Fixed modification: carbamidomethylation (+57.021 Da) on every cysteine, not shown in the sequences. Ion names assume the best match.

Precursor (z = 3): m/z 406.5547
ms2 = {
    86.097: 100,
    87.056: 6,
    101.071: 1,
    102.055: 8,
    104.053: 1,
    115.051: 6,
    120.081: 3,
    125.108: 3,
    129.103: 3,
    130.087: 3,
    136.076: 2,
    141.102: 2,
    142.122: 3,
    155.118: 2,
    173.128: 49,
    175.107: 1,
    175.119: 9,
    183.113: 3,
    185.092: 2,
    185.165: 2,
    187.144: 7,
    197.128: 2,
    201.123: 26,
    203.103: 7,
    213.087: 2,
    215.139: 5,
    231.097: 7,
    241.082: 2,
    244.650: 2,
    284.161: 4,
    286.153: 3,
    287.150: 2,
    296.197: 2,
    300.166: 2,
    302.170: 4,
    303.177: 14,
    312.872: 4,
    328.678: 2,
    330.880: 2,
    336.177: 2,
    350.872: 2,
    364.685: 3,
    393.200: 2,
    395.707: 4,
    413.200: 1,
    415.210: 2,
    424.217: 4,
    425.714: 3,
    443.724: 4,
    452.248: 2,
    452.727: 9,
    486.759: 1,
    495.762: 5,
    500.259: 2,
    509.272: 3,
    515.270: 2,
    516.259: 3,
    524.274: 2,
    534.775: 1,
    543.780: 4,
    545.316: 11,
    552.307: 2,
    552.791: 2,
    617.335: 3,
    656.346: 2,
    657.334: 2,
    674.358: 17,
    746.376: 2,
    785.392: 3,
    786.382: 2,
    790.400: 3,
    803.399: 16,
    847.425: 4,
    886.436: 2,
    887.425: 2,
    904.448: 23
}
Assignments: imm(L/I) (86.097); imm(Q) (101.071); imm(E) (102.055); a2 (173.128); y1 (175.119); b2-H2O (183.113); internal LT-CO (187.144); internal LT-H2O (197.128); b2 (201.123); internal TE-CO (203.103); internal TE-H2O (213.087); internal LT (215.139); internal TE (231.097); internal SLT-H2O (284.161); y2-NH3 (286.153); b3-H2O (296.197); internal SLT (302.170); y2 (303.177); y4-H2O 2+ (328.678); y5-H2O 2+ (393.200); y6-H2O 2+ (443.724); y6 2+ (452.727); y7-H2O 2+ (500.259); y7 2+ (509.272); y8-H2O 2+ (543.780); y3 (545.316); y8 2+ (552.791); y4-H2O (656.346); y4-NH3 (657.334); y4 (674.358); y5-H2O (785.392); y5-NH3 (786.382); y5 (803.399); y6-H2O (886.436); y6-NH3 (887.425); y6 (904.448)
Putative peptide: LSLTEEK(gg)QR [0.99]
Modified residues: a diglycine remnant of ubiquitin on K7; Calculated mass: 1216.6412 Da; Species: Mus musculus; Measured neutral mass: 1216.642 Da

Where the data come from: The specimen is from Mus musculus. The proteins had been digested by trypsin. These are HCD spectra acquired on Q Exactive.